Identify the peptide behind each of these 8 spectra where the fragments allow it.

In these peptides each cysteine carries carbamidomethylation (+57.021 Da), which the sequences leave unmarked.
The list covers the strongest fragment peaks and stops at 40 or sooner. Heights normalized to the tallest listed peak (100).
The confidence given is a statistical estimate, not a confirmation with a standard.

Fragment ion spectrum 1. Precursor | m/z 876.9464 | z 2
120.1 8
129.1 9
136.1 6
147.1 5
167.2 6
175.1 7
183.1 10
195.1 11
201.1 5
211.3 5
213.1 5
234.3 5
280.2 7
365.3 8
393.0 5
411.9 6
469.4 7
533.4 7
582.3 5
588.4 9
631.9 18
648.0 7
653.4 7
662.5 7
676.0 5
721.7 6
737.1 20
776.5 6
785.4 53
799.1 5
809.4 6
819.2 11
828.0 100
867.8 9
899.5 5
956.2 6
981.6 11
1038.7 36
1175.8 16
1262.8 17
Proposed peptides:
* LS[Phospho]PISHGNTIALFFR (confidence 0.99)
Precursor mass error: +1.3 ppm
Share of listed intensity explained: 57%
Cleavages seen: 9 of 14
Protein: Ribosome quality control complex subunit TCF25 (TCF25, Q9BQ70)
Matched peaks: 120.1 -> Imm-F, 175.1 -> y1, 183.1 -> b2-H3PO4, 280.2 -> b3-H3PO4, 469.4 -> y3, 582.3 -> y4, 588.4 -> y10^2, 631.9 -> y11^2, 653.4 -> y5, 737.1 -> y13^2, 828.0 -> prec-H3PO4^2, 981.6 -> y8, 1038.7 -> y9, 1175.8 -> y10, 1262.8 -> y11

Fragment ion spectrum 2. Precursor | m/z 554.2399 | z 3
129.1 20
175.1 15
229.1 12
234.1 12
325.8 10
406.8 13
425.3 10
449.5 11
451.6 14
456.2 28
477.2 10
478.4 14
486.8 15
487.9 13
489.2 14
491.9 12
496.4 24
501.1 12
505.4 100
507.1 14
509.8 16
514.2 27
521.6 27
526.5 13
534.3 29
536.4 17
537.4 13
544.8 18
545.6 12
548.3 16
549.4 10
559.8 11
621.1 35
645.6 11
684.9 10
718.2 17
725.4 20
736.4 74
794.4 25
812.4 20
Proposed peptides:
* KSS[Phospho]PSTGSLDSGNESK (confidence 0.55)
* KS[Phospho]SPSTGSLDSGNESK (confidence 0.15)
* KSSPS[Phospho]TGSLDSGNESK (confidence 0.10)
Matched peaks (best match): 129.1 -> y1-H2O, 234.1 -> y2, 406.8 -> b8^2, 425.3 -> y8^2, 477.2 -> y4, 521.6 -> prec-H3PO4^3, 534.3 -> y5, 621.1 -> y6, 725.4 -> b7, 736.4 -> y7, 812.4 -> b8

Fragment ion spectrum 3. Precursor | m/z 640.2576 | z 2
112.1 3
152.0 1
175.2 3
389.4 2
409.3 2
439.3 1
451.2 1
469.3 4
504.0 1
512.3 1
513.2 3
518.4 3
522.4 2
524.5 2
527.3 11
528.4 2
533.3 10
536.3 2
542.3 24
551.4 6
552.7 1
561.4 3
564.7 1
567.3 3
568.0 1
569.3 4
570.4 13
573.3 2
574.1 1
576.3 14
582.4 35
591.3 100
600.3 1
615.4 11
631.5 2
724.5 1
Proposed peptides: not identified

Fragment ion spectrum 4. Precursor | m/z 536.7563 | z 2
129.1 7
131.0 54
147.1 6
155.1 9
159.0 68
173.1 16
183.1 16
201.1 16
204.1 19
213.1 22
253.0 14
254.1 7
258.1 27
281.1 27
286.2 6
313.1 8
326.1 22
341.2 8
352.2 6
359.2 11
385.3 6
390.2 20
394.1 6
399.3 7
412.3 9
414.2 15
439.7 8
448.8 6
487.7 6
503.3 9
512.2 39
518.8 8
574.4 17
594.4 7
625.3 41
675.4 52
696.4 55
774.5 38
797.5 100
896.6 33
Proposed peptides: none found

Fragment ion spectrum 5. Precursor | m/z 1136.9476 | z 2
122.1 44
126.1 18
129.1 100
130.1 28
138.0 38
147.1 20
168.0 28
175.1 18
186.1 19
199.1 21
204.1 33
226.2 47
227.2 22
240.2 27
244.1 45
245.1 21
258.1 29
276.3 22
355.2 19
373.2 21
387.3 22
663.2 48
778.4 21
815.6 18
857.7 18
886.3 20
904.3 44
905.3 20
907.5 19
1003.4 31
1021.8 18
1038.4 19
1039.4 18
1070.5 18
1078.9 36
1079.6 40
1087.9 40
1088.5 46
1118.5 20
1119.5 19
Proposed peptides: no confident match

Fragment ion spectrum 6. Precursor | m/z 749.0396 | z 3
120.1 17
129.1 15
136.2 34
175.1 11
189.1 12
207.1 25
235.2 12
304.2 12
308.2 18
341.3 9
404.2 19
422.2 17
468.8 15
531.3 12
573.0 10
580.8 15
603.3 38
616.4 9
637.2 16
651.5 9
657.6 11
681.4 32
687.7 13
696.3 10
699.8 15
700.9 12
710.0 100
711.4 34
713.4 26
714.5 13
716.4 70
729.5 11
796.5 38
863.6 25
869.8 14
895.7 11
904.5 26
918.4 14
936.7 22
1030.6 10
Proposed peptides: unknown

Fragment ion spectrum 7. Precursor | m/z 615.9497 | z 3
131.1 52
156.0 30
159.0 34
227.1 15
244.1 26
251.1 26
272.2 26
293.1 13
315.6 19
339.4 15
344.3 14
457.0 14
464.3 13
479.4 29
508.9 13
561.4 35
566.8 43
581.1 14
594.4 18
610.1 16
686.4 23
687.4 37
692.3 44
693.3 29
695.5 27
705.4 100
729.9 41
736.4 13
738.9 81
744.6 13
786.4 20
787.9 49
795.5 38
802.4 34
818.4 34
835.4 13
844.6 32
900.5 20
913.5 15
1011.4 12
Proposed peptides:
* IHIDPEIQDGS[Phospho]PTTSR (confidence 0.99)
Precursor mass error: -1.8 ppm
Share of listed intensity explained: 30%
Cleavages seen: 7 of 15
Protein: PDZ and LIM domain protein 4 (PDLIM4, P50479)
Matched peaks: 251.1 -> b2, 344.3 -> y7-H3PO4^2 or b6-H2O^2, 464.3 -> y4, 479.4 -> b4, 561.4 -> y5, 594.4 -> b11-H3PO4^2, 610.1 -> prec-H2O^3, 687.4 -> y7-H3PO4 or b6-H2O, 705.4 -> b6, 818.4 -> b7, 900.5 -> y8

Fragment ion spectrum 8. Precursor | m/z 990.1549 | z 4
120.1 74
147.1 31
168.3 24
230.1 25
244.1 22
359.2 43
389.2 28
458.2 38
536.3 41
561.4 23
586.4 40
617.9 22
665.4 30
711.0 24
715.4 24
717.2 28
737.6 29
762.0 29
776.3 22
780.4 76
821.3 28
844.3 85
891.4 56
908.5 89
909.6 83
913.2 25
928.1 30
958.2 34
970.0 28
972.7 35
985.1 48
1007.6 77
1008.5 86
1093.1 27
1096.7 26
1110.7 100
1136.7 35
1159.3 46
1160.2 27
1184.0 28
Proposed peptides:
* RSDVQEESEGSDTDDNKDS[Phospho]AAFEDNEVQDEFLEK (confidence 0.35)
* RSDVQEES[Phospho]EGSDTDDNKDSAAFEDNEVQDEFLEK (confidence 0.30)
* RSDVQEESEGS[Phospho]DTDDNKDSAAFEDNEVQDEFLEK (confidence 0.20)
* RSDVQEESEGSDT[Phospho]DDNKDSAAFEDNEVQDEFLEK (confidence 0.10)
Protein: Tyrosine-protein kinase BAZ1B (BAZ1B, Q9UIG0)
Matched peaks (best match): 120.1 -> Imm-F, 147.1 -> y1, 244.1 -> b2, 359.2 -> b3, 389.2 -> y3, 458.2 -> b4, 536.3 -> y4, 586.4 -> b5, 665.4 -> y5, 711.0 -> b13^2, 715.4 -> b6, 737.6 -> y19-H3PO4^3, 780.4 -> y6, 821.3 -> y13^2, 844.3 -> b7, 908.5 -> y7, 1007.6 -> y8, 1136.7 -> y9, 1159.3 -> b21^2, 1184.0 -> b22-H3PO4^2

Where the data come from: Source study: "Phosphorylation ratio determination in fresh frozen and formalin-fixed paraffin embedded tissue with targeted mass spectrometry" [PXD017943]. Biological source: Homo sapiens. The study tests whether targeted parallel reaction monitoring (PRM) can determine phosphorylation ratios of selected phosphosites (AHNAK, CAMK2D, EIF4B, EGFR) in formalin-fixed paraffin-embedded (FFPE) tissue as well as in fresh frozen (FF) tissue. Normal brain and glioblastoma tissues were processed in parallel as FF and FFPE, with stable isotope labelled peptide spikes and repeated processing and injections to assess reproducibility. Spectrometer: Orbitrap Fusion Lumos. Fragment masses are of low resolution, good to about 0.5 m/z.